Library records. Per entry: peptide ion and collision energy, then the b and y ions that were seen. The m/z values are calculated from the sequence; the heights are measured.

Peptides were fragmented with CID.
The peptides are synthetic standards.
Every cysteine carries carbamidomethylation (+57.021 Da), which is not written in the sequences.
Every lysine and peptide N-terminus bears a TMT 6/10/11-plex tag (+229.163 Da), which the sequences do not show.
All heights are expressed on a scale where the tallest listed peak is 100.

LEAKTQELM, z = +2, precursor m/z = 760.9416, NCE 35
1178.6288 [7] y8+
1129.6981 [1] b6+
1049.5863 [9] y7+
1001.6395 [1] b5+
978.5491 [4] y6+
900.5919 [3] b4+
686.4160 [57] b8++
629.8740 [100] b7++
621.2913 [2] y5+
565.3527 [15] b6++
543.3340 [4] b3+
501.3234 [4] b5++
472.2969 [9] b2+
450.7996 [6] b4++
343.2543 [5] b1+

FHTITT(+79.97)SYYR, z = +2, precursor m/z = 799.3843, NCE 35
1423.6497 [1] b9+
1221.5300 [2] y9+
1084.4711 [2] y8+
983.4234 [1] y7+
870.3394 [1] y6+
829.4769 [2] b5+
769.2916 [5] y5+
728.4293 [100] b4+
712.3285 [2] b9++
615.3452 [2] b3+
611.2686 [2] y9++
588.2776 [13] y4+
542.7392 [1] y8++
514.2975 [3] b2+
501.2456 [2] y3+
377.2386 [3] b1+
338.1823 [1] y2+

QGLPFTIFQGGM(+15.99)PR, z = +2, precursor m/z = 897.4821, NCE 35
1619.8453 [2] b13+
1522.7926 [5] b12+
1436.7355 [13] y13+
1379.7140 [3] y12+
1375.7572 [3] b11+
1318.7357 [2] b10+
1266.6300 [76] y11+
1261.7142 [8] b9+
1169.5771 [2] y10+
1133.6556 [7] b8+
1022.5088 [5] y9+
986.5872 [13] b7+
921.4611 [3] y8+
873.5032 [9] b6+
808.3770 [13] y7+
772.4555 [9] b5+
718.8714 [2] y13++
690.3607 [1] y12++
661.3086 [3] y6+
533.2501 [3] y5+
528.3343 [100] b3+
415.2502 [41] b2+
358.2288 [26] b1+
272.1717 [2] y2+

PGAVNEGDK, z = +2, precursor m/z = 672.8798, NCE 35
1018.5367 [6] y8+
969.4839 [89] b8+
961.5152 [6] y7+
890.4781 [18] y6+
854.4570 [6] b7+
797.4355 [24] b6+
791.4097 [31] y5+
677.3668 [3] y4+
554.3500 [26] b4+
548.3242 [31] y3+
491.3027 [10] y2+
455.2816 [29] b3+
445.7427 [3] y6++
396.2085 [2] y5++
384.2444 [8] b2+
376.2757 [100] y1+

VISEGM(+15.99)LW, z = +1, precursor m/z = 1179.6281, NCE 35
975.5382 [100] b7+
862.4542 [87] b6+
851.3968 [9] y7+
738.3127 [4] y6+
715.4188 [44] b5+
658.3973 [74] b4+
651.2807 [1] y5+
529.3547 [34] b3+
465.2166 [1] y3+
442.3227 [59] b2+
329.2386 [8] b1+

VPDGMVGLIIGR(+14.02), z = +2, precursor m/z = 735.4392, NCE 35
1281.7438 [4] b11+
1224.7223 [3] b10+
1141.6398 [100] y11+
1111.6383 [6] b9+
1044.5870 [3] y10+
998.5542 [7] b8+
929.5601 [53] y9+
885.4702 [6] b7+
872.5386 [2] y8+
828.4487 [3] b6+
741.4981 [3] y7+
642.4297 [7] y6+
598.3398 [3] b4+
585.4083 [3] y5+
571.3235 [16] y11++
541.3184 [35] b3+
472.3242 [2] y4+
465.2837 [12] y9++
426.2914 [1] b2+
359.2401 [1] y3+
329.2386 [33] b1+

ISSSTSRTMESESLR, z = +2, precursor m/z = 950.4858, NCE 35
1725.8527 [31] b14+
1612.7686 [7] b13+
1525.7366 [41] b12+
1396.6940 [3] b11+
1309.6620 [90] b10+
1296.6212 [3] y11+
1180.6194 [7] b9+
1049.5789 [3] b8+
863.4299 [59] b14++
851.3928 [24] y7+
806.8879 [41] b13++
792.4301 [17] b6+
779.3623 [10] y14++
763.3719 [28] b12++
735.8463 [7] y13++
720.3522 [7] y6+
705.3980 [7] b5+
698.8506 [7] b11++
692.3303 [3] y12++
655.3346 [14] b10++
604.3503 [10] b4+
591.3097 [100] y5+
517.3184 [10] b3+
504.2776 [7] y4+
430.2863 [10] b2+
375.2350 [38] y3+
343.2543 [17] b1+

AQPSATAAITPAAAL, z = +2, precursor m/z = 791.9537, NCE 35
1154.6416 [1] y13+
1141.6415 [33] b10+
1040.5938 [100] b9+
927.5097 [5] b8+
899.5197 [1] y10+
856.4726 [4] b7+
727.4349 [9] y8+
684.3878 [2] b5+
656.3978 [3] y7+
613.3507 [1] b4+
543.3137 [62] y6+
442.2660 [16] y5+
429.2659 [2] b2+
301.2073 [1] b1+

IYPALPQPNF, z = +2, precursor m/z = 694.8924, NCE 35
1046.5305 [2] y9+
1012.6029 [61] b7+
884.5443 [3] b6+
883.4672 [5] y8+
787.4915 [100] b5+
786.4145 [7] y7+
715.3774 [3] y6+
674.4075 [5] b4+
603.3704 [25] b3+
602.2933 [81] y5+
506.3176 [7] b2+
505.2405 [2] y4+
377.1819 [40] y3+
343.2543 [3] b1+
280.1292 [1] y2+